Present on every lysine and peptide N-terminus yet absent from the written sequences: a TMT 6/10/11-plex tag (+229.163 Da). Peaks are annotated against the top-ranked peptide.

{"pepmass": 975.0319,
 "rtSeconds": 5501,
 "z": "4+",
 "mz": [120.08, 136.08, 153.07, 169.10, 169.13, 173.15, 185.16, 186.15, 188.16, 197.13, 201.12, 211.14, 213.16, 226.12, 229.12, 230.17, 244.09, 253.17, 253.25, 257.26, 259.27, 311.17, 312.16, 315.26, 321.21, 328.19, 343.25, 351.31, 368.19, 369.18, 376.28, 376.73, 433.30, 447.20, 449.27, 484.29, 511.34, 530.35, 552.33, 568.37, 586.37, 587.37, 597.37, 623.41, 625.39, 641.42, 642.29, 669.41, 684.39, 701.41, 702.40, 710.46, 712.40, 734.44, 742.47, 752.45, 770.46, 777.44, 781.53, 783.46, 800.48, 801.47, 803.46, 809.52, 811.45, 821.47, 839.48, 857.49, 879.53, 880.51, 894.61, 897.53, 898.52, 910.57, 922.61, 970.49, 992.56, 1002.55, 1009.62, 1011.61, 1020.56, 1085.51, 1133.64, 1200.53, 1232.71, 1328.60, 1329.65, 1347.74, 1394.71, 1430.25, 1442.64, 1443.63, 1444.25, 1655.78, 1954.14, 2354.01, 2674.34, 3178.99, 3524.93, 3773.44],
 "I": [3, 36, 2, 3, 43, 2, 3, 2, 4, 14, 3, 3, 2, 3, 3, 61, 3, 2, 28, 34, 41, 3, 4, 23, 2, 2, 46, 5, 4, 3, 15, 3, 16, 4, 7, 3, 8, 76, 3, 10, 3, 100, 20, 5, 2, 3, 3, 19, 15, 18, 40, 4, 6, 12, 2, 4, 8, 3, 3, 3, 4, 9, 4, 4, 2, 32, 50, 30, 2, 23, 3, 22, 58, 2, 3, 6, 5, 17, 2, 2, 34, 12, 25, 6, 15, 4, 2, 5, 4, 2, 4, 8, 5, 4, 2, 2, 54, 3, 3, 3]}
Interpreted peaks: y1 = 376.28; y2 = 433.30; y3 = 530.35; y4 = 587.37; y5 = 701.41; y6 = 800.48; y7 = 897.53; y7++ = 449.27; b1 = 343.25; b3 = 511.34; b4 = 568.37; b5 = 669.41; b6 = 770.46; b7 = 857.49; b8 = 1020.56; b9 = 1133.64; b10 = 1232.71; b11 = 1347.74; b23++ = 1394.71; b24++ = 1444.25; y5-NH3 = 684.39; y6-NH3 = 783.46; y7-NH3 = 880.51; b6-H2O = 752.45; b7-H2O = 839.48; b8-H2O = 1002.55; b22-NH3++ = 1329.65; a1 = 315.26; a5 = 641.42; a6 = 742.47; a8 = 992.56; int. PA = 169.10; int. PV-CO = 169.13; int. LV-CO = 185.16; int. PV = 197.13; int. DL-CO = 201.12; int. IP = 211.14; int. LV = 213.16; int. PAG = 226.12; int. DL = 229.12; int. N(+0.98)Q = 244.09; int. PVN = 311.17; int. LVN(+0.98) = 328.19; int. PVNG = 368.19; int. RLVD = 484.29; imm(Y) = 136.08; tag ion = 230.17
Sequences that fit:
#1 LPAGTTSYLVN(+0.98)QDDEEDLRLVDLVIPVNGPGK 85%
Share of listed intensity explained: 63%
Cleavages seen: 19 of 31
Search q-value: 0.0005
Neutral mass: 3896.098 Da

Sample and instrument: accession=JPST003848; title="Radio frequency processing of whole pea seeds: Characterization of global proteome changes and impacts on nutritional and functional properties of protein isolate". The sample was taken from Lathyrus oleraceus subsp. oleraceus. Conditions of this sample: material: seed protein isolate. Digested with trypsin. The instrument used was Q Exactive.